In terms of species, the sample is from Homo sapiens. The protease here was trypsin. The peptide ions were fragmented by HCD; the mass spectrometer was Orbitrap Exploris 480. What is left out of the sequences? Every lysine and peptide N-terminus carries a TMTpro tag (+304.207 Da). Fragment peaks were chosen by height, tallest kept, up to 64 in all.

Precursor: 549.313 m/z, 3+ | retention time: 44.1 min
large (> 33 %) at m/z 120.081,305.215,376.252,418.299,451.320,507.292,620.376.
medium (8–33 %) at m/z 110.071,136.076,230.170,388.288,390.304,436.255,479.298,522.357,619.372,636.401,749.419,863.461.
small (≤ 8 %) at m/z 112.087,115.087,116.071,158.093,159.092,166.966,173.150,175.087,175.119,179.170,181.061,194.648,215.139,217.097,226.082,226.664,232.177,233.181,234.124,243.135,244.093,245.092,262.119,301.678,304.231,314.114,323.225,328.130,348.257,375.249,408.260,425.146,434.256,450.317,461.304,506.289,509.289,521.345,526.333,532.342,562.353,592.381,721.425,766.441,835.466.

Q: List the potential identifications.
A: AMIENFNAK
Match probability: 99%
Next best: none found

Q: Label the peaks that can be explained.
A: {"120.081": "immonium F", "507.292": "b2", "376.252": "b1", "451.320": "y1", "620.376": "b3", "305.215": "tag ion", "749.419": "b4", "522.357": "y2", "863.461": "b5", "636.401": "y3", "619.372": "y3-NH3", "479.298": "a2", "226.082": "internal EN-H2O", "234.124": "internal NF-CO", "348.257": "a1", "592.381": "a3", "262.119": "internal NF", "835.466": "a5", "244.093": "internal EN", "721.425": "a4", "766.441": "y4-NH3", "215.139": "internal IE-CO", "243.135": "internal IE"}

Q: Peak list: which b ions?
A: b1, b2, b3, b4 and b5.

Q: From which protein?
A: N-alpha-acetyltransferase 10 (NAA10, P41227), residues 97 to 105; it is shared, with other genes numbering 1.

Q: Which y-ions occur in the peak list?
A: y1, y2 and y3.

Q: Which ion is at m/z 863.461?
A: That's b5 at m/z 863.461, in other words the first 5 residues (AMIEN), charge 1+.